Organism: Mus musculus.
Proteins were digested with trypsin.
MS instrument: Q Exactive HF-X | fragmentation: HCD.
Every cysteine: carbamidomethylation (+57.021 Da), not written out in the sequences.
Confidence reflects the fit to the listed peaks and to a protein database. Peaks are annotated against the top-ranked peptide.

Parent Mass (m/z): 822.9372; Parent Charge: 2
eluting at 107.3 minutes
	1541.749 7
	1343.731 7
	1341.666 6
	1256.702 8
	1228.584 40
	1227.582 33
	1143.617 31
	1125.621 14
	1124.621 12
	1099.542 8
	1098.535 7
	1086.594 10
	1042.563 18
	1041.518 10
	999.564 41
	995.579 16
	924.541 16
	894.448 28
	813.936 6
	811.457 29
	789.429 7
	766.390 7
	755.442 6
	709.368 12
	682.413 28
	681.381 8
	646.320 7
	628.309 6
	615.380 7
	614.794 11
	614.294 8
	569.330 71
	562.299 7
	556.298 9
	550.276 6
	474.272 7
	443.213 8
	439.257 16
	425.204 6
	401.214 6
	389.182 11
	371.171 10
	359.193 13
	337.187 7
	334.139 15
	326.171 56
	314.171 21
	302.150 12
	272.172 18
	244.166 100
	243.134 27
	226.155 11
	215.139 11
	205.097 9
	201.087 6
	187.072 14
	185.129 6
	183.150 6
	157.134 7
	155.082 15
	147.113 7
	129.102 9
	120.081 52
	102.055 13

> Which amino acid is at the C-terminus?
Arginine, i.e. R.

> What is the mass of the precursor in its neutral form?
1643.860 Da, from (m/z − 1.00728) × 2.

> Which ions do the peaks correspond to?
y2 (272.172); y7 (789.429); y9 (999.564); y10 (1086.594); y11 (1143.617); y12 (1256.702); y13 (1343.731); b2 (155.082); b3 (302.150); b4 (389.182); b7 (646.320); b4-H2O (371.171); b7-H2O (628.309); precursor-H2O 2+ (813.936); imm. F (120.081)

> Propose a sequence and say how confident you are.
1. PGFSLGSPLSSPVFPR: high

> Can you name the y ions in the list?
y2, y7, y9, y10, y11, y12 and y13.

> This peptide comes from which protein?
Desmin (Des, P31001), residues 22 to 37.

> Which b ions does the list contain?
b2, b3, b4 and b7.

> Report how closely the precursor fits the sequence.
With a calculated m/z of 822.9408, the error comes to -4.4 ppm.